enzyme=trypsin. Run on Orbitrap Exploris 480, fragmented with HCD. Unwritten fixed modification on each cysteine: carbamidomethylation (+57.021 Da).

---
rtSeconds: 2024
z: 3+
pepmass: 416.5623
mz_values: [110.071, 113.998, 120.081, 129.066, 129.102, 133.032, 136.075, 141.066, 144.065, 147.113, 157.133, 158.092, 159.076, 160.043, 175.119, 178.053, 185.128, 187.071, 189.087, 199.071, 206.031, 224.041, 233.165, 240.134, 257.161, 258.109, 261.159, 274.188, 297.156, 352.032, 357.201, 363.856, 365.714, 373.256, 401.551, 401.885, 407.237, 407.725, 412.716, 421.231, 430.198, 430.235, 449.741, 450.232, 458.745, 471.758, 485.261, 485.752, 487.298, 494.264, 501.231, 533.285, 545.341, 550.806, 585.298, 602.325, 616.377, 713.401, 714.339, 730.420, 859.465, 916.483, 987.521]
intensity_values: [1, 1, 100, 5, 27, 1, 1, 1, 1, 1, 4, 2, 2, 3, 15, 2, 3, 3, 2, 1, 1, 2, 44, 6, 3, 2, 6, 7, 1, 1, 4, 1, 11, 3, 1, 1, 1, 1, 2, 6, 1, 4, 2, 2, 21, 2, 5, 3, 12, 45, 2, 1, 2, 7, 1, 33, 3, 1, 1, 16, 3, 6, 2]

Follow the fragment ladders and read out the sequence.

The precursor appears at m/z 416.5623 with charge 3+; its neutral mass is 1246.665 Da.

y-ion series, C-terminus onward, starting at 19.018 (water plus a proton):
y1 175.119: +156.101 = R
y2 274.188: +99.069 = V
y3 373.256: +99.068 = V
y4 487.298: +114.042 = N
y5 602.325: +115.027 = D
y6 730.420: +128.095 = K
y7 859.465: +129.045 = E
y8 916.483: +57.018 = G
y9 987.521: +71.038 = A
Delta mass, final y ion to intact peptide (MH+): 260.15 = possibly F + L/I

The steps fix {260.15}AGEKDNVVR, where a mass stands for residues that they leave open.

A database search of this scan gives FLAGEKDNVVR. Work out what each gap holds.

FL accounts for the 260.15 gap (calc. 260.152).
The peptide's calculated mass is 1246.667 Da.

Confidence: 0.99
Peak assignments: 175.12 is y1 | 274.19 is y2 | 373.26 is y3 | 487.30 is y4 | 602.33 is y5 | 730.42 is y6 | 365.71 is y6 2+ | 859.47 is y7 | 430.24 is y7 2+ | 916.48 is y8 | 458.75 is y8 2+ | 987.52 is y9 | 494.26 is y9 2+ | 550.81 is y10 2+ | 261.16 is b2 | 158.09 is y1-NH3 | 257.16 is y2-NH3 | 585.30 is y5-NH3 | 713.40 is y6-NH3 | 357.20 is y6-NH3 2+ | 421.23 is y7-H2O 2+ | 449.74 is y8-H2O 2+ | 450.23 is y8-NH3 2+ | 485.26 is y9-H2O 2+ | 485.75 is y9-NH3 2+ | 233.17 is a2 | 129.07 is internal AG | 157.13 is internal LA-CO | 159.08 is internal GE-CO | 185.13 is internal LA | 187.07 is internal GE | 258.11 is internal AGE | 120.08 is imm F